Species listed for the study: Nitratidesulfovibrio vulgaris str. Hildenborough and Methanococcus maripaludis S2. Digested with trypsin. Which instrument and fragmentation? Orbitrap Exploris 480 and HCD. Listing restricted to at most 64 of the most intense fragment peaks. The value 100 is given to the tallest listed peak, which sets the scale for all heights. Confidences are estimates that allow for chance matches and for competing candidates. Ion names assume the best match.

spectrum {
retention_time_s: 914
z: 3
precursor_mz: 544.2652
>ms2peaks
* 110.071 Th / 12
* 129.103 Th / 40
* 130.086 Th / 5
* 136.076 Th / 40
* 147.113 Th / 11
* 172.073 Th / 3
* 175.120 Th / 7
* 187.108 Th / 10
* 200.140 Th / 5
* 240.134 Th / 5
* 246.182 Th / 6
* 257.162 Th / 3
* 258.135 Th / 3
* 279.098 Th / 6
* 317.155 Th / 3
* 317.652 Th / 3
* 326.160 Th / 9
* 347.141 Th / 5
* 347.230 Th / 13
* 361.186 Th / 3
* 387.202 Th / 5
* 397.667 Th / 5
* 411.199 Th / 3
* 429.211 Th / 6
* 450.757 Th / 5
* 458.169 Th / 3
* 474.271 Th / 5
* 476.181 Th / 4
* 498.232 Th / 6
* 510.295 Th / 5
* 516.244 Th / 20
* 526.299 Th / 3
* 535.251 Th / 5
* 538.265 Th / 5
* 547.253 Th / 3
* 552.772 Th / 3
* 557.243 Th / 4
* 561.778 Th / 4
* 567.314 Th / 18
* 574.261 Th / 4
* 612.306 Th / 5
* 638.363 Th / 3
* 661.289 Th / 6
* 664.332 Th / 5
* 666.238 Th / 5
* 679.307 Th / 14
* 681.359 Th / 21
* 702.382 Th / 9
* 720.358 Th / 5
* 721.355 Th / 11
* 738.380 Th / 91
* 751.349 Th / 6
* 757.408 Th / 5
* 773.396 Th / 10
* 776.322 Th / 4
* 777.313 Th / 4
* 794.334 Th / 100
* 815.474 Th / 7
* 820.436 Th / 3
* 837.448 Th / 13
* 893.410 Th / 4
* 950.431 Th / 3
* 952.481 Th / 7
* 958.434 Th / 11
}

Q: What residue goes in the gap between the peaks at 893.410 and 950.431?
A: It works out to 57.021, which fits glycine (G) (residue mass 57.021).

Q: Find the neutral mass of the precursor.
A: The calculation (m/z − 1.00728) × 3 returns 1629.774 Da.

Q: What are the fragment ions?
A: 147.11 = y1+, 246.18 = y2+, 347.23 = y3+, 510.30 = y4+, 567.31 = y5+, 681.36 = y6+, 738.38 = y7+, 837.45 = y8+, 952.48 = y9+, 257.16 = b2+, 429.21 = b4+, 516.24 = b5+, 679.31 = b6+, 794.33 = b7+, 397.67 = b7++, 893.41 = b8+, 950.43 = b9+, 129.10 = y1-H2O+, 130.09 = y1-NH3+, 664.33 = y6-NH3+, 721.36 = y7-NH3+, 361.19 = y7-NH3++, 240.13 = b2-NH3+, 411.20 = b4-H2O+, 498.23 = b5-H2O+, 661.29 = b6-H2O+, 776.32 = b7-H2O+, 777.31 = b7-NH3+, 538.27 = parent-H2O+++, 172.07 = internal GN, 279.10 = internal YD, 136.08 = imm(Y)

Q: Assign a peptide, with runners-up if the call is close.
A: KQGDSYDVGNGYTVK (99%)

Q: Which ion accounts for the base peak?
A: Peak m/z 794.334 -> b7+: the first 7 residues (KQGDSYD), charge 1+.

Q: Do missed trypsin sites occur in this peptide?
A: 1 found, after K1.

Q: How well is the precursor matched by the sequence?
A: With a calculated m/z of 544.2618, the error comes to +6.3 ppm.